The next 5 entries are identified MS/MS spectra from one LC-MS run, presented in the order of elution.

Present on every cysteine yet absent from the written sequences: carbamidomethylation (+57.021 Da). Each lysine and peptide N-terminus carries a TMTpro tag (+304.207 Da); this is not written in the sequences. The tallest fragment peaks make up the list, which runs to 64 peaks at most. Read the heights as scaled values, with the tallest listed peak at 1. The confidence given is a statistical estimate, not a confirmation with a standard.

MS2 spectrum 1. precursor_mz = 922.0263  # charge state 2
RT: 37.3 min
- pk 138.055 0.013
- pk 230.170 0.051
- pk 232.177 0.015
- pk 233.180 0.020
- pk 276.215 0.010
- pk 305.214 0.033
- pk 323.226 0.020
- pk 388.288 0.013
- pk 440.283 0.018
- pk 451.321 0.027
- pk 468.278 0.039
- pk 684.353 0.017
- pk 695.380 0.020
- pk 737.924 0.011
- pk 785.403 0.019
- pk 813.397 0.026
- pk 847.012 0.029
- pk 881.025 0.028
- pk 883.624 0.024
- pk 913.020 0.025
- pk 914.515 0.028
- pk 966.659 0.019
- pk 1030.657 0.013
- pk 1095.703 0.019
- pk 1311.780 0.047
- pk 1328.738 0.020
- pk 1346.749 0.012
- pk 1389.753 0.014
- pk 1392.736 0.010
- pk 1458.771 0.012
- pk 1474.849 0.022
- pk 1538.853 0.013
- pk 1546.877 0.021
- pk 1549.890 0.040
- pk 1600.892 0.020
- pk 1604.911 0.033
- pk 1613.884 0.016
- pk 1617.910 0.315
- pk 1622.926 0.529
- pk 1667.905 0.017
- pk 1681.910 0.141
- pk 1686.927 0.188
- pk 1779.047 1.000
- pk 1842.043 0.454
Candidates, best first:
- YSEEM(ox)KK: 0.90
Modifications: oxidation on M5
Bond coverage: 5 of 6
Peak assignments:
- pk 138.055 0.013 <unassigned>
- pk 230.170 0.051 <unassigned>
- pk 232.177 0.015 <unassigned>
- pk 233.180 0.020 <unassigned>
- pk 276.215 0.010 <unassigned>
- pk 305.214 0.033 <cleaved tag>
- pk 323.226 0.020 <unassigned>
- pk 388.288 0.013 <unassigned>
- pk 440.283 0.018 <a1>
- pk 451.321 0.027 <y1>
- pk 468.278 0.039 <b1>
- pk 684.353 0.017 <b3>
- pk 695.380 0.020 <unassigned>
- pk 737.924 0.011 <unassigned>
- pk 785.403 0.019 <a4>
- pk 813.397 0.026 <b4>
- pk 847.012 0.029 <unassigned>
- pk 881.025 0.028 <unassigned>
- pk 883.624 0.024 <y2>
- pk 913.020 0.025 <prec-H2O(2+)>
- pk 914.515 0.028 <unassigned>
- pk 966.659 0.019 <y3-CH4SO>
- pk 1030.657 0.013 <y3>
- pk 1095.703 0.019 <y4-CH4SO>
- pk 1311.780 0.047 <y6-CH4SO>
- pk 1328.738 0.020 <b6-CH4SO>
- pk 1346.749 0.012 <unassigned>
- pk 1389.753 0.014 <unassigned>
- pk 1392.736 0.010 <b6>
- pk 1458.771 0.012 <unassigned>
- pk 1474.849 0.022 <unassigned>
- pk 1538.853 0.013 <unassigned>
- pk 1546.877 0.021 <unassigned>
- pk 1549.890 0.040 <unassigned>
- pk 1600.892 0.020 <unassigned>
- pk 1604.911 0.033 <unassigned>
- pk 1613.884 0.016 <unassigned>
- pk 1617.910 0.315 <unassigned>
- pk 1622.926 0.529 <unassigned>
- pk 1667.905 0.017 <unassigned>
- pk 1681.910 0.141 <unassigned>
- pk 1686.927 0.188 <unassigned>
- pk 1779.047 1.000 <unassigned>
- pk 1842.043 0.454 <unassigned>

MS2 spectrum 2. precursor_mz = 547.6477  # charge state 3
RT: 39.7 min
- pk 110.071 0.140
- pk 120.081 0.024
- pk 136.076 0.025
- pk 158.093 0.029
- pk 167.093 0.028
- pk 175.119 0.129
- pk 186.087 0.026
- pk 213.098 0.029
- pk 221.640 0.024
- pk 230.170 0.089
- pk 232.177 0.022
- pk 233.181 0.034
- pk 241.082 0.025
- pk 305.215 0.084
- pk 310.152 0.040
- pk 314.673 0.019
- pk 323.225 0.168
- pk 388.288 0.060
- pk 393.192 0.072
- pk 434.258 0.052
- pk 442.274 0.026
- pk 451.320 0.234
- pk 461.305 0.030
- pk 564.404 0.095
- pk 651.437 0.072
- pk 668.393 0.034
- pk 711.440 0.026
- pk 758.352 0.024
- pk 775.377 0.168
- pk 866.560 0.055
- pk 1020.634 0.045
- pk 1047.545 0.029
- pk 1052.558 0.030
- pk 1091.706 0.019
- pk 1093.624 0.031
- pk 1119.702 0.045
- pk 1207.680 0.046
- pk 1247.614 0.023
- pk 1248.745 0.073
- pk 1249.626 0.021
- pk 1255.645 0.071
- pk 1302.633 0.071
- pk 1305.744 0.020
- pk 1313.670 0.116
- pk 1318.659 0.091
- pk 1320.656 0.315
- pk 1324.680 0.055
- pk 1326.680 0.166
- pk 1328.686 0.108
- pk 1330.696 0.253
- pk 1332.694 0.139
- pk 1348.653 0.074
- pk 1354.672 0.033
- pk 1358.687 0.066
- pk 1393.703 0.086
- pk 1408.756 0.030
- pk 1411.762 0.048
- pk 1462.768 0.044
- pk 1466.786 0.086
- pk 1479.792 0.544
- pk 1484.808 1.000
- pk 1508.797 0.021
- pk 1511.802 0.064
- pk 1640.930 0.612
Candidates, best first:
- EKPGVESMR: 0.90
Modifications: only the fixed ones
Bond coverage: 7 of 8
Peak assignments:
- pk 110.071 0.140 <unassigned>
- pk 120.081 0.024 <unassigned>
- pk 136.076 0.025 <unassigned>
- pk 158.093 0.029 <y1-NH3>
- pk 167.093 0.028 <unassigned>
- pk 175.119 0.129 <y1>
- pk 186.087 0.026 <unassigned>
- pk 213.098 0.029 <unassigned>
- pk 221.640 0.024 <unassigned>
- pk 230.170 0.089 <unassigned>
- pk 232.177 0.022 <unassigned>
- pk 233.181 0.034 <unassigned>
- pk 241.082 0.025 <unassigned>
- pk 305.215 0.084 <cleaved tag>
- pk 310.152 0.040 <unassigned>
- pk 314.673 0.019 <unassigned>
- pk 323.225 0.168 <unassigned>
- pk 388.288 0.060 <unassigned>
- pk 393.192 0.072 <y3>
- pk 434.258 0.052 <b1>
- pk 442.274 0.026 <unassigned>
- pk 451.320 0.234 <unassigned>
- pk 461.305 0.030 <unassigned>
- pk 564.404 0.095 <unassigned>
- pk 651.437 0.072 <unassigned>
- pk 668.393 0.034 <b7(2+)>
- pk 711.440 0.026 <unassigned>
- pk 758.352 0.024 <y7-NH3>
- pk 775.377 0.168 <y7>
- pk 866.560 0.055 <b2>
- pk 1020.634 0.045 <b4>
- pk 1047.545 0.029 <unassigned>
- pk 1052.558 0.030 <unassigned>
- pk 1091.706 0.019 <a5>
- pk 1093.624 0.031 <unassigned>
- pk 1119.702 0.045 <b5>
- pk 1207.680 0.046 <y8>
- pk 1247.614 0.023 <unassigned>
- pk 1248.745 0.073 <b6>
- pk 1249.626 0.021 <unassigned>
- pk 1255.645 0.071 <unassigned>
- pk 1302.633 0.071 <unassigned>
- pk 1305.744 0.020 <unassigned>
- pk 1313.670 0.116 <unassigned>
- pk 1318.659 0.091 <unassigned>
- pk 1320.656 0.315 <unassigned>
- pk 1324.680 0.055 <unassigned>
- pk 1326.680 0.166 <unassigned>
- pk 1328.686 0.108 <unassigned>
- pk 1330.696 0.253 <unassigned>
- pk 1332.694 0.139 <unassigned>
- pk 1348.653 0.074 <unassigned>
- pk 1354.672 0.033 <unassigned>
- pk 1358.687 0.066 <unassigned>
- pk 1393.703 0.086 <unassigned>
- pk 1408.756 0.030 <unassigned>
- pk 1411.762 0.048 <unassigned>
- pk 1462.768 0.044 <unassigned>
- pk 1466.786 0.086 <unassigned>
- pk 1479.792 0.544 <unassigned>
- pk 1484.808 1.000 <unassigned>
- pk 1508.797 0.021 <unassigned>
- pk 1511.802 0.064 <unassigned>
- pk 1640.930 0.612 <prec>

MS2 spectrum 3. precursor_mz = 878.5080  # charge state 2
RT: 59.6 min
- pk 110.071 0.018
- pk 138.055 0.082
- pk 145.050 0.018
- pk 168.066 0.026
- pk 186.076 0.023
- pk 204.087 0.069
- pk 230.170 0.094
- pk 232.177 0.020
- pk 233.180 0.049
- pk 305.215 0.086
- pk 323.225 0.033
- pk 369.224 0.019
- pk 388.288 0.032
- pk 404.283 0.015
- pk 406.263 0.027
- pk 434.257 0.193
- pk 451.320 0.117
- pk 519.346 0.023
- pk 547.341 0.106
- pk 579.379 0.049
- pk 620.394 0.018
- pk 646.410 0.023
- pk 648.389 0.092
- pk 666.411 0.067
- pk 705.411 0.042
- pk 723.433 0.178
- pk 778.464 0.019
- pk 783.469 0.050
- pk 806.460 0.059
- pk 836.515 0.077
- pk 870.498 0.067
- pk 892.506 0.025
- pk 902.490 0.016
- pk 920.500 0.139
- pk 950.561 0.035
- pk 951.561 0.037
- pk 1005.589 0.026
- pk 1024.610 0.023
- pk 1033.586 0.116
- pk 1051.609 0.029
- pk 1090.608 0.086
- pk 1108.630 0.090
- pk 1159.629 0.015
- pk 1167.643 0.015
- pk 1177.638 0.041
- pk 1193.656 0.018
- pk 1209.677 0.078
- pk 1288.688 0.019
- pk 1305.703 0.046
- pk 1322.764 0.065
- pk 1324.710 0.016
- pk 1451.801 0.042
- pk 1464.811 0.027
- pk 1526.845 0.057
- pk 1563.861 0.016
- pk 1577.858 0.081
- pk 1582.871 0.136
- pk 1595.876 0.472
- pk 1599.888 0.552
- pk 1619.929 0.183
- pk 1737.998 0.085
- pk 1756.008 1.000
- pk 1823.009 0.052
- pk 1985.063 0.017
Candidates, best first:
- ELTGTNLGSQK: 0.99
Modifications: only the fixed ones
Bond coverage: 10 of 10
Peak assignments:
- pk 110.071 0.018 <unassigned>
- pk 138.055 0.082 <unassigned>
- pk 145.050 0.018 <unassigned>
- pk 168.066 0.026 <unassigned>
- pk 186.076 0.023 <unassigned>
- pk 204.087 0.069 <unassigned>
- pk 230.170 0.094 <unassigned>
- pk 232.177 0.020 <unassigned>
- pk 233.180 0.049 <unassigned>
- pk 305.215 0.086 <cleaved tag>
- pk 323.225 0.033 <unassigned>
- pk 369.224 0.019 <unassigned>
- pk 388.288 0.032 <unassigned>
- pk 404.283 0.015 <unassigned>
- pk 406.263 0.027 <a1>
- pk 434.257 0.193 <b1>
- pk 451.320 0.117 <y1>
- pk 519.346 0.023 <a2>
- pk 547.341 0.106 <b2>
- pk 579.379 0.049 <y2>
- pk 620.394 0.018 <a3>
- pk 646.410 0.023 <unassigned>
- pk 648.389 0.092 <b3>
- pk 666.411 0.067 <y3>
- pk 705.411 0.042 <b4>
- pk 723.433 0.178 <y4>
- pk 778.464 0.019 <a5>
- pk 783.469 0.050 <unassigned>
- pk 806.460 0.059 <b5>
- pk 836.515 0.077 <y5>
- pk 870.498 0.067 <unassigned>
- pk 892.506 0.025 <a6>
- pk 902.490 0.016 <b6-H2O>
- pk 920.500 0.139 <b6>
- pk 950.561 0.035 <y6>
- pk 951.561 0.037 <y6 13C>
- pk 1005.589 0.026 <a7>
- pk 1024.610 0.023 <unassigned>
- pk 1033.586 0.116 <b7>
- pk 1051.609 0.029 <y7>
- pk 1090.608 0.086 <b8>
- pk 1108.630 0.090 <y8>
- pk 1159.629 0.015 <b9-H2O>
- pk 1167.643 0.015 <unassigned>
- pk 1177.638 0.041 <b9>
- pk 1193.656 0.018 <unassigned>
- pk 1209.677 0.078 <y9>
- pk 1288.688 0.019 <unassigned>
- pk 1305.703 0.046 <b10>
- pk 1322.764 0.065 <y10>
- pk 1324.710 0.016 <unassigned>
- pk 1451.801 0.042 <unassigned>
- pk 1464.811 0.027 <unassigned>
- pk 1526.845 0.057 <unassigned>
- pk 1563.861 0.016 <unassigned>
- pk 1577.858 0.081 <unassigned>
- pk 1582.871 0.136 <unassigned>
- pk 1595.876 0.472 <unassigned>
- pk 1599.888 0.552 <unassigned>
- pk 1619.929 0.183 <unassigned>
- pk 1737.998 0.085 <unassigned>
- pk 1756.008 1.000 <prec>
- pk 1823.009 0.052 <unassigned>
- pk 1985.063 0.017 <unassigned>

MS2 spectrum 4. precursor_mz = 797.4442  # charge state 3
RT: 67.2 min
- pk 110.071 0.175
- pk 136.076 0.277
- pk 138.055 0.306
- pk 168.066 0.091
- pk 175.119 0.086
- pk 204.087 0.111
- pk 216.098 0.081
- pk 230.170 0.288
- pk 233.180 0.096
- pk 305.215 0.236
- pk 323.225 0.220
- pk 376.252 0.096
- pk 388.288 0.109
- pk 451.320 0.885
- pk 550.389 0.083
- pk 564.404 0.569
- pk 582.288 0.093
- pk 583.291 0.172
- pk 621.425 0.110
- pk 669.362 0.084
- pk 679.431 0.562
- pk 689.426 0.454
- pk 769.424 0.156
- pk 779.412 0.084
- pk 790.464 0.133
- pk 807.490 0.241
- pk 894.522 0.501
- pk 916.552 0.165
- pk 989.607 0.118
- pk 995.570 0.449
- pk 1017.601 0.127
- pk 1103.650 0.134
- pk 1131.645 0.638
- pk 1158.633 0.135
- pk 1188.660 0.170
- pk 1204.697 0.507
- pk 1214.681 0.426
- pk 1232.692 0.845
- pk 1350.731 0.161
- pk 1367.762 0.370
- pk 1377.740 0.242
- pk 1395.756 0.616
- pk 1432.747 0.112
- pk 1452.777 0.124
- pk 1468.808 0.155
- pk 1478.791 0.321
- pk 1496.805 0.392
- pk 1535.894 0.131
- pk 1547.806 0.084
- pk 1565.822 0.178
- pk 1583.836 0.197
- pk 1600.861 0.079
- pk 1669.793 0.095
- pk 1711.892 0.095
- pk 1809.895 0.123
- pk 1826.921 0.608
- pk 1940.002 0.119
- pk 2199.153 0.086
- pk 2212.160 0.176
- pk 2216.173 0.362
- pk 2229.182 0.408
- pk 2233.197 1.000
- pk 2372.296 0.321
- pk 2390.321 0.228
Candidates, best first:
- RLDINTNTYTSQDLK: 0.99
Modifications: only the fixed ones
Bond coverage: 11 of 14
Peak assignments:
- pk 110.071 0.175 <unassigned>
- pk 136.076 0.277 <immonium Y>
- pk 138.055 0.306 <unassigned>
- pk 168.066 0.091 <unassigned>
- pk 175.119 0.086 <unassigned>
- pk 204.087 0.111 <unassigned>
- pk 216.098 0.081 <int NT>
- pk 230.170 0.288 <unassigned>
- pk 233.180 0.096 <unassigned>
- pk 305.215 0.236 <cleaved tag>
- pk 323.225 0.220 <unassigned>
- pk 376.252 0.096 <unassigned>
- pk 388.288 0.109 <unassigned>
- pk 451.320 0.885 <y1>
- pk 550.389 0.083 <unassigned>
- pk 564.404 0.569 <y2>
- pk 582.288 0.093 <unassigned>
- pk 583.291 0.172 <unassigned>
- pk 621.425 0.110 <unassigned>
- pk 669.362 0.084 <unassigned>
- pk 679.431 0.562 <y3>
- pk 689.426 0.454 <b3>
- pk 769.424 0.156 <unassigned>
- pk 779.412 0.084 <unassigned>
- pk 790.464 0.133 <y4-NH3>
- pk 807.490 0.241 <y4>
- pk 894.522 0.501 <y5>
- pk 916.552 0.165 <b5>
- pk 989.607 0.118 <a6>
- pk 995.570 0.449 <y6>
- pk 1017.601 0.127 <b6>
- pk 1103.650 0.134 <a7>
- pk 1131.645 0.638 <b7>
- pk 1158.633 0.135 <y7>
- pk 1188.660 0.170 <unassigned>
- pk 1204.697 0.507 <a8>
- pk 1214.681 0.426 <b8-H2O>
- pk 1232.692 0.845 <b8>
- pk 1350.731 0.161 <unassigned>
- pk 1367.762 0.370 <a9>
- pk 1377.740 0.242 <b9-H2O>
- pk 1395.756 0.616 <b9>
- pk 1432.747 0.112 <unassigned>
- pk 1452.777 0.124 <unassigned>
- pk 1468.808 0.155 <a10>
- pk 1478.791 0.321 <b10-H2O>
- pk 1496.805 0.392 <b10>
- pk 1535.894 0.131 <unassigned>
- pk 1547.806 0.084 <unassigned>
- pk 1565.822 0.178 <b11-H2O>
- pk 1583.836 0.197 <b11>
- pk 1600.861 0.079 <unassigned>
- pk 1669.793 0.095 <unassigned>
- pk 1711.892 0.095 <b12>
- pk 1809.895 0.123 <b13-NH3>
- pk 1826.921 0.608 <b13>
- pk 1940.002 0.119 <b14>
- pk 2199.153 0.086 <unassigned>
- pk 2212.160 0.176 <unassigned>
- pk 2216.173 0.362 <unassigned>
- pk 2229.182 0.408 <unassigned>
- pk 2233.197 1.000 <unassigned>
- pk 2372.296 0.321 <unassigned>
- pk 2390.321 0.228 <prec>

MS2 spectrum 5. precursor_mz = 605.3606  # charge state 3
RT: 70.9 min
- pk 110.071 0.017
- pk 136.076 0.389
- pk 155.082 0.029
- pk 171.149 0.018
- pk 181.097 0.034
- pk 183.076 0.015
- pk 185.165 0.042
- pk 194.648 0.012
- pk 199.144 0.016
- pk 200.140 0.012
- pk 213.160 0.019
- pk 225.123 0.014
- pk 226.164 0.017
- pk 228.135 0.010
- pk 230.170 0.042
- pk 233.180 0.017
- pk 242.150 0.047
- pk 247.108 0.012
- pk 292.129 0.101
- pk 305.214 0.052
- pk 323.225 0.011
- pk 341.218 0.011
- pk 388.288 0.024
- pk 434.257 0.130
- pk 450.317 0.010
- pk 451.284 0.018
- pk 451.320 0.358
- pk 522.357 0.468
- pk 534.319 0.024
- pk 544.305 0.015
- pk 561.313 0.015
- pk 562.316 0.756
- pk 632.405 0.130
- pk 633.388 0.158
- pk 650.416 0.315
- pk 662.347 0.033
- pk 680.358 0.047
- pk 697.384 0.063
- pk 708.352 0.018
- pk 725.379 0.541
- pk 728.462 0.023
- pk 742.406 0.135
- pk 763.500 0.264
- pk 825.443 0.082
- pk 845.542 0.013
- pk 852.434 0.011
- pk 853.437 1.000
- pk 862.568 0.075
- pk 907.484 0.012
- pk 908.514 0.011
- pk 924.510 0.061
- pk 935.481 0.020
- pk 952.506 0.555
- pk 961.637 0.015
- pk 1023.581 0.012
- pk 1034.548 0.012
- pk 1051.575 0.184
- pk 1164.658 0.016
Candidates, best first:
- EQYQVVIQAK: 0.99
Modifications: only the fixed ones
Bond coverage: 9 of 9
Peak assignments:
- pk 110.071 0.017 <unassigned>
- pk 136.076 0.389 <immonium Y>
- pk 155.082 0.029 <unassigned>
- pk 171.149 0.018 <int VV-CO>
- pk 181.097 0.034 <unassigned>
- pk 183.076 0.015 <unassigned>
- pk 185.165 0.042 <int VI-CO>
- pk 194.648 0.012 <unassigned>
- pk 199.144 0.016 <int VV>
- pk 200.140 0.012 <int QV-CO>
- pk 213.160 0.019 <int VI>
- pk 225.123 0.014 <unassigned>
- pk 226.164 0.017 <y1(2+)>
- pk 228.135 0.010 <int QV>
- pk 230.170 0.042 <unassigned>
- pk 233.180 0.017 <unassigned>
- pk 242.150 0.047 <int IQ>
- pk 247.108 0.012 <unassigned>
- pk 292.129 0.101 <int QY>
- pk 305.214 0.052 <cleaved tag>
- pk 323.225 0.011 <unassigned>
- pk 341.218 0.011 <int VIQ>
- pk 388.288 0.024 <unassigned>
- pk 434.257 0.130 <b1>
- pk 450.317 0.010 <unassigned>
- pk 451.284 0.018 <unassigned>
- pk 451.320 0.358 <y1>
- pk 522.357 0.468 <y2>
- pk 534.319 0.024 <a2>
- pk 544.305 0.015 <b2-H2O>
- pk 561.313 0.015 <unassigned>
- pk 562.316 0.756 <b2>
- pk 632.405 0.130 <y3-H2O>
- pk 633.388 0.158 <y3-NH3>
- pk 650.416 0.315 <y3>
- pk 662.347 0.033 <unassigned>
- pk 680.358 0.047 <unassigned>
- pk 697.384 0.063 <a3>
- pk 708.352 0.018 <b3-NH3>
- pk 725.379 0.541 <b3>
- pk 728.462 0.023 <unassigned>
- pk 742.406 0.135 <unassigned>
- pk 763.500 0.264 <y4>
- pk 825.443 0.082 <a4>
- pk 845.542 0.013 <y5-NH3>
- pk 852.434 0.011 <unassigned>
- pk 853.437 1.000 <b4>
- pk 862.568 0.075 <y5>
- pk 907.484 0.012 <unassigned>
- pk 908.514 0.011 <unassigned>
- pk 924.510 0.061 <a5>
- pk 935.481 0.020 <b5-NH3>
- pk 952.506 0.555 <b5>
- pk 961.637 0.015 <y6>
- pk 1023.581 0.012 <a6>
- pk 1034.548 0.012 <b6-NH3>
- pk 1051.575 0.184 <b6>
- pk 1164.658 0.016 <b7>

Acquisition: The origin of the sample is Rattus norvegicus. Sample conditions: material: hippocampus; time: young adult (8 weeks old at start); tmt mix: ethanol gavage and water gavage rats; fraction: 4. The digesting enzyme was trypsin. Measurements were performed with Q Exactive HF as the instrument.